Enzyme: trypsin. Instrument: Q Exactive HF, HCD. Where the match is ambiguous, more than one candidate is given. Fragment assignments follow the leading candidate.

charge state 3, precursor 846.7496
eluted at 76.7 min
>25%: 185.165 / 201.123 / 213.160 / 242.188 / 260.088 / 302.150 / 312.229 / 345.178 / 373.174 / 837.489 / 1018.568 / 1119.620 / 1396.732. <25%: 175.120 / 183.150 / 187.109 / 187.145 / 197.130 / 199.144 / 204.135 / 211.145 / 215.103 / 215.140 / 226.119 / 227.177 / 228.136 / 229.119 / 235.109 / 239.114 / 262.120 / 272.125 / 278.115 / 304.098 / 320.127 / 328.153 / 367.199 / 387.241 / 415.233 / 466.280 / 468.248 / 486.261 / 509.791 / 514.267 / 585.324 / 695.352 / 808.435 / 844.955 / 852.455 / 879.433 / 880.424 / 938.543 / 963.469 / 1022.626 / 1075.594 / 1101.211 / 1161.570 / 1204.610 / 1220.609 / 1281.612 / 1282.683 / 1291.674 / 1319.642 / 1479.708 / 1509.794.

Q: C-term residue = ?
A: R (arginine).

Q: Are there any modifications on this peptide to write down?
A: Yes, the following: deamidation on N2.

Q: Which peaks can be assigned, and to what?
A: 175.120 -> y1 +R; 466.280 -> y3 +KY; 695.352 -> y5 +ND; 808.435 -> y6 +I; 1018.568 -> y8 +PL; 509.791 -> y8(2+); 1119.620 -> y9 +T; 1282.683 -> y10 +Y; 1396.732 -> y11 +N; 1509.794 -> y12 +L; 215.103 -> b2 +VN[+0.9840]; 272.125 -> b3 +G; 187.109 -> a2; 320.127 -> internal-N[+0.9840]GF

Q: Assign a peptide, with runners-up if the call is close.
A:
1) VN[+0.9840]GFDFNYALNYTPLINDKYR, 98%

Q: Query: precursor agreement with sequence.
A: The computed m/z is 846.7482; the error is therefore +1.7 ppm.

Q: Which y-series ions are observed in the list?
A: y1, y3, y5, y6, y8, y9, y10, y11 and y12.

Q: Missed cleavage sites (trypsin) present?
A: Yes, 1: after K19.